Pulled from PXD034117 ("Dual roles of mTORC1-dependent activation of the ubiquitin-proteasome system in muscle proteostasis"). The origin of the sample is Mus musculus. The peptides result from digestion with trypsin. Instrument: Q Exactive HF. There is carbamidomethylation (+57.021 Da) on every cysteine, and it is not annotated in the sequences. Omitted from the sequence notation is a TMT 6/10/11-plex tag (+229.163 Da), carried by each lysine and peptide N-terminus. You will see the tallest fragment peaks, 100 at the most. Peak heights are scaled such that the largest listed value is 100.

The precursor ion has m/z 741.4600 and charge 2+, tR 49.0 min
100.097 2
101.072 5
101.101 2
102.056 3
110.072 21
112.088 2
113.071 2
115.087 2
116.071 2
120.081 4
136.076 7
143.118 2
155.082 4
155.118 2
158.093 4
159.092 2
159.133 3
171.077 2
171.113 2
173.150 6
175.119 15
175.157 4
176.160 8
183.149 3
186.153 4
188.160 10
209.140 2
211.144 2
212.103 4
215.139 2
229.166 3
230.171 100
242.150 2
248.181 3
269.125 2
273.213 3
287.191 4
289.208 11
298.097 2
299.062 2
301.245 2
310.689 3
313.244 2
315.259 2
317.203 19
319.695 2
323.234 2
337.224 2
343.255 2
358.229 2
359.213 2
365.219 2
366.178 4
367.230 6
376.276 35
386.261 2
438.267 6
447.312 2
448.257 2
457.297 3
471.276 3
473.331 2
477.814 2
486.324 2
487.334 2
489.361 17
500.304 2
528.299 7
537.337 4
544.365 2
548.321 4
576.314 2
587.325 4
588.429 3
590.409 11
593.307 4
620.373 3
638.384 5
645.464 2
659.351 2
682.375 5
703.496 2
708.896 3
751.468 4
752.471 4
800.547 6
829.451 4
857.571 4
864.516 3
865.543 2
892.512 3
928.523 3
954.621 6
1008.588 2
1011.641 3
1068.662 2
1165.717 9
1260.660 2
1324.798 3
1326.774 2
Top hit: SPGGPGPLTLK
Confidence: confident
Also possible: none found
Monoisotopic mass: 1480.9019 Da
From protein: Zyxin (Zyx, Q62523)
Protein positions: 336-346
Organism: Mus musculus
Fragment ions: [(230.171, "cleaved tag"), (376.276, "y1"), (317.203, "b1"), (489.361, "y2"), (590.409, "y3"), (289.208, "a1"), (1165.717, "y10"), (528.299, "b4"), (954.621, "y7"), (800.547, "y5"), (682.375, "b6"), (857.571, "y6"), (212.103, "int PGG"), (366.178, "int PGGPG"), (1011.641, "y8"), (471.276, "b3"), (864.516, "a8"), (892.512, "b8"), (1068.662, "y9"), (386.261, "a2"), (500.304, "a4"), (365.219, "int PGPL"), (703.496, "y4"), (269.125, "int GGPG"), (477.814, "y7 2+")]